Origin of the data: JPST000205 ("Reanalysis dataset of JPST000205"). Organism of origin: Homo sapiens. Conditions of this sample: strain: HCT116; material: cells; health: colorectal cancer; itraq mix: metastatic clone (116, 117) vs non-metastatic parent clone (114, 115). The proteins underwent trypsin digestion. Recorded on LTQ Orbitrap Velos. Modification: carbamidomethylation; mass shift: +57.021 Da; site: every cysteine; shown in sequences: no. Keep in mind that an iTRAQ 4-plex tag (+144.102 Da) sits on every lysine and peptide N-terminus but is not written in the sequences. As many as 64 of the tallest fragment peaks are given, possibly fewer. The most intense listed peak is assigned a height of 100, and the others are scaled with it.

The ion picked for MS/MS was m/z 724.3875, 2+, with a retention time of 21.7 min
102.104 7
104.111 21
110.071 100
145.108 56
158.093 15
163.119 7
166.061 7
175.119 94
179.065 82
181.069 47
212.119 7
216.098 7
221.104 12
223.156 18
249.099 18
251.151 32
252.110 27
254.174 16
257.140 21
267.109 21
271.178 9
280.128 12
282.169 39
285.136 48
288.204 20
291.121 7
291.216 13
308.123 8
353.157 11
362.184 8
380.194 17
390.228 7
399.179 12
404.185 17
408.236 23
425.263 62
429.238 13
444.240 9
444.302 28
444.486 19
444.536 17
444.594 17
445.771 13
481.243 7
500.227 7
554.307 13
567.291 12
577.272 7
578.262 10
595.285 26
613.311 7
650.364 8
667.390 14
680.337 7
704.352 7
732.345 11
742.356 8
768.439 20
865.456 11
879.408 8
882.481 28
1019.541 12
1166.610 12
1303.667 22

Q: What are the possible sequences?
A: HFHNTLEHLR, high, 99%

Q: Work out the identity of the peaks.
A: 110.071 imm(H); 175.119 y1; 425.263 y3; 145.108 intact tag; 282.169 b1; 882.481 y7; 408.236 y3-NH3; 288.204 y2; 768.439 y6; 380.194 internal-LEH; 254.174 a1; 158.093 y1-NH3; 667.390 y5; 429.238 b2; 554.307 y4; 1166.610 y9; 1019.541 y8; 399.179 internal-FHN; 865.456 y7-NH3; 353.157 internal-HNT; 271.178 y2-NH3; 362.184 internal-LEH-H2O; 650.364 y5-NH3; 481.243 internal-TLEH; 680.337 b4; 500.227 internal-FHNT